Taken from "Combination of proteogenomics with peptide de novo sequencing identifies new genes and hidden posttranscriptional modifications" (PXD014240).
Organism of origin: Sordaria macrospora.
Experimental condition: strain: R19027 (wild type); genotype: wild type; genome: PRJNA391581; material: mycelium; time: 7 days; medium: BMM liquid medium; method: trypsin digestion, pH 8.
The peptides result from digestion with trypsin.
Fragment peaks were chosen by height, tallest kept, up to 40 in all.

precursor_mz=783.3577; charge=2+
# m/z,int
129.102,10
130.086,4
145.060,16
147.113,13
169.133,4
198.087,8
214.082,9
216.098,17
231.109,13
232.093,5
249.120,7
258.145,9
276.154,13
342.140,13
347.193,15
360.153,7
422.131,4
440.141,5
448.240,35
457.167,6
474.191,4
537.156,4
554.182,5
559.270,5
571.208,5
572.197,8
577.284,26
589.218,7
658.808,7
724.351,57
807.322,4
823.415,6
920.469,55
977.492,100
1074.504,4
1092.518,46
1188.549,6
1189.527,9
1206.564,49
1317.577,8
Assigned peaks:
- 147.11: y1 +K
- 276.15: y2 +E
- 347.19: y3 +A
- 448.24: y4 +T
- 577.28: y5 +E
- 724.35: y6 +F
- 823.42: y7 +V
- 920.47: y8 +P
- 977.49: y9 +G
- 1092.52: y10 +D
- 1206.56: y11 +N
- 145.06: b2 +SG
- 232.09: b3 +S
- 360.15: b4 +Q
- 474.19: b5 +N
- 589.22: b6 +D
- 129.10: y1-H2O
- 130.09: y1-NH3
- 258.15: y2-H2O
- 559.27: y5-H2O
- 1074.50: y10-H2O
- 1188.55: y11-H2O
- 1189.53: y11-NH3
- 658.81: y12-H2O++
- 214.08: b3-H2O
- 342.14: b4-H2O
- 457.17: b5-NH3
- 571.21: b6-H2O
- 572.20: b6-NH3
- 198.09: int(SQ-H2O)
- 216.10: int(SQ)
Possible identities:
1. SGSQNDGPVFETAEK (confidence 99%)
Modifications: none | Molecular formula: C65H100N18O27 | Bonds covered: 13 of 14 | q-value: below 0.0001 | Species: Sordaria macrospora | Order taken from the database: S1-G2